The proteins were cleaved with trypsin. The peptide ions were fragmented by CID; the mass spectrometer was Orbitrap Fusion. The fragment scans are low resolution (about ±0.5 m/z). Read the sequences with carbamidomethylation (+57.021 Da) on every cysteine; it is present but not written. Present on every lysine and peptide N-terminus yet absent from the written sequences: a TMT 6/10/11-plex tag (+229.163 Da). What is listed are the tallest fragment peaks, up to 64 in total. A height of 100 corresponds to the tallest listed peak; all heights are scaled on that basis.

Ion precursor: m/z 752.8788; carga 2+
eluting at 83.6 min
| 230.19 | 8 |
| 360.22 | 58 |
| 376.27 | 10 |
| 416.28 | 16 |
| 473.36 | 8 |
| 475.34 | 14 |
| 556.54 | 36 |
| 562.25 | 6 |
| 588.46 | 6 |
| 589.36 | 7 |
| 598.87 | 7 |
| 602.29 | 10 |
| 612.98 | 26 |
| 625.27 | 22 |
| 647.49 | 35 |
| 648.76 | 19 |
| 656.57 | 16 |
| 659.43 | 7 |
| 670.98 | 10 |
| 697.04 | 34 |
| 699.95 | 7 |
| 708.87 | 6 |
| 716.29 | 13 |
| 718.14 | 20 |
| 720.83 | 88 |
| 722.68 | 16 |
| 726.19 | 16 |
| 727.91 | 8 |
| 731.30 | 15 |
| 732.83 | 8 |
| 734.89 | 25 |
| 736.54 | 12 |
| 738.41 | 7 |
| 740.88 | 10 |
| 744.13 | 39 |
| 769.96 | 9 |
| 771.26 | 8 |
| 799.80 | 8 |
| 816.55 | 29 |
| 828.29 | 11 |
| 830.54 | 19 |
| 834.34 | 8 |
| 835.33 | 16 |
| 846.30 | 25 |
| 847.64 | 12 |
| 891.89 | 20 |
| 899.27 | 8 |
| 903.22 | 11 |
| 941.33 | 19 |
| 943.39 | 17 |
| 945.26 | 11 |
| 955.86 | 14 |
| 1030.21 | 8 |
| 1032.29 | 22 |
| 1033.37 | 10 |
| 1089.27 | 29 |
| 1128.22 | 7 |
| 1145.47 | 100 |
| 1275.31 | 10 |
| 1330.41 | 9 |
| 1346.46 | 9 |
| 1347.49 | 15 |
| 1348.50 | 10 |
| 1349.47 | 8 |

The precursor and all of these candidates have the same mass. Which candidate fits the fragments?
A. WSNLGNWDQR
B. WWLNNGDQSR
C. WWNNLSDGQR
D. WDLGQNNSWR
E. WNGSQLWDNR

Option C. The matched b and y ions number 4 for A, 7 for B, 13 for C, 5 for D and 3 for E.

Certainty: confident
Peak labels: y3 (360.22), y4 (475.34), y5 (562.25), y8 (903.22), y9 (1089.27), b1 (416.28), b2 (602.29), b3 (716.29), b4 (830.54), b5 (943.39), b7 (1145.47), b9 (1330.41), y7-H2O (771.26), precursor-H2O^2 (744.13)